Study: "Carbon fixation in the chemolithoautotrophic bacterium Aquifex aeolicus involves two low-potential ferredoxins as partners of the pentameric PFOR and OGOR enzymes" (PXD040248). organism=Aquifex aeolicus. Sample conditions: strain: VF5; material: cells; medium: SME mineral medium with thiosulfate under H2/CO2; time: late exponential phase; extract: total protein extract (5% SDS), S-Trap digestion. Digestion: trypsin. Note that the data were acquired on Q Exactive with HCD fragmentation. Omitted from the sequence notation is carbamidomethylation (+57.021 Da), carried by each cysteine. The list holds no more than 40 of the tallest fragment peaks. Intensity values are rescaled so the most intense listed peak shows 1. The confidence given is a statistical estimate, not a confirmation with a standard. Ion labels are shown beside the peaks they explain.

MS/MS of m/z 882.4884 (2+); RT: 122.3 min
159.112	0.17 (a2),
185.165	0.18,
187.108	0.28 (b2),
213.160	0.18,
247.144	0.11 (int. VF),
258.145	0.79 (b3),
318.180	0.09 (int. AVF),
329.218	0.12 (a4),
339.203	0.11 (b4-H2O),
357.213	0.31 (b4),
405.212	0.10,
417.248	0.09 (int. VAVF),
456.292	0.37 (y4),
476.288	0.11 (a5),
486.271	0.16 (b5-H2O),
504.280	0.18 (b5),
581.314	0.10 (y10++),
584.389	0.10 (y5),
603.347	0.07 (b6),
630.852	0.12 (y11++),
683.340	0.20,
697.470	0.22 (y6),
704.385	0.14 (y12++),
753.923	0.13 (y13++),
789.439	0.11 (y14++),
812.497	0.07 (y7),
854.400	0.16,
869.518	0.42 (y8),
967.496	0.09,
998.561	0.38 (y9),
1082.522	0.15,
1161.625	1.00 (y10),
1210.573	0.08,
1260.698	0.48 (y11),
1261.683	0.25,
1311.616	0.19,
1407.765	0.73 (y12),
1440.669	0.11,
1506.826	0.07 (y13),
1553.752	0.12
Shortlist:
* SVAVFVYEGDLKPLAR (confidence 0.99)
Elemental formula: C82H130N20O23
Calculated monoisotopic mass: 1762.9618 Da
Intensity explained: 79%
Backbone bonds with an ion: 11 of 15
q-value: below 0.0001
Protein's organism: Aquifex aeolicus
Measured neutral mass: 1762.962 Da
Residues the ladder does not order: S1-V2, P13-R16
Probable co-eluting peptide: VILETQDIGNPYFEK [z=2] - 213.16: b2, 683.34: y5, 854.40: y7, 1210.57: y10, 1311.62: y11, 1440.67: y12, 1553.75: y13